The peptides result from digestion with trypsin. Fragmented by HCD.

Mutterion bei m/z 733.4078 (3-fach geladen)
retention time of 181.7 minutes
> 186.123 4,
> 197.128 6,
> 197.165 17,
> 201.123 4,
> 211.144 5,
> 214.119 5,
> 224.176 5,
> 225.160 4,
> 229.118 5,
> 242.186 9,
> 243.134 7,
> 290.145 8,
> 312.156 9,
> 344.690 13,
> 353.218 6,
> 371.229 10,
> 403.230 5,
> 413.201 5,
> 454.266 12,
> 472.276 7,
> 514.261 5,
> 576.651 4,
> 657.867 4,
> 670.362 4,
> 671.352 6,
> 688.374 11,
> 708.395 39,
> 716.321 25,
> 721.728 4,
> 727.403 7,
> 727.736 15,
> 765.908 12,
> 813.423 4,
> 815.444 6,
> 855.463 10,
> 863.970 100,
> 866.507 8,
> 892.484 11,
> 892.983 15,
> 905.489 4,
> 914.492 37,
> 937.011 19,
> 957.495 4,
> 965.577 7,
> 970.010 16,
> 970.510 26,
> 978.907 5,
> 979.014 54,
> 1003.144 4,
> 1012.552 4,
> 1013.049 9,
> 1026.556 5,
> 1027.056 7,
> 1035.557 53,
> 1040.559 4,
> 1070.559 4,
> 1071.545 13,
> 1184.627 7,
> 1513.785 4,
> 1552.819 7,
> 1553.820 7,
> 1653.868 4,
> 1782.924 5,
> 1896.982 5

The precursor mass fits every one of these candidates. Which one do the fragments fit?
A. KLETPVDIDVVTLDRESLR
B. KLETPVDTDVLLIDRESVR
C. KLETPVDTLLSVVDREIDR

KLETPVDTLLSVVDREIDR (C). Matched b and y ions: 11 for A, 13 for B and 16 for C.

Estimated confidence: 0.99
What each peak is: 863.970: y(15)++ | 979.014: y(17)++ | 1035.557: y(18)++ | 708.395: y(12)++ | 914.492: y(16)++ | 970.510: y(17)-NH3++ | 970.010: y(17)-H2O++ | 727.736: precursor-NH3+++ | 1071.545: y(9)-NH3 | 344.690: y(5)++ | 765.908: y(13)++ | 454.266: b(4)-H2O | 688.374: y(5) | 371.229: b(3) | 855.463: y(15)-NH3++ | 312.156: int. PVD | 1013.049: b(18)++ 13C | 242.186: b(2) | 290.145: y(2) | 472.276: b(4) | 1027.056: y(18)-H2O++ 13C | 243.134: int. LE | 727.403: precursor-H2O+++ | 1184.627: y(10)-NH3 | 353.218: b(3)-H2O | 815.444: y(14)++ | 197.128: int. PV | 671.352: y(5)-NH3 | 403.230: y(3) | 514.261: y(4)-H2O | 229.118: int. ID | 413.201: int. TPVD | 1026.556: y(18)-H2O++ | 224.176: b(2)-H2O | 905.489: y(16)-H2O++ | 225.160: b(2)-NH3 | 1012.552: b(18)++ | 201.123: int. LS | 657.867: y(11)++ | 670.362: y(5)-H2O | 1513.785: y(13)-NH3 | 1070.559: y(9)-H2O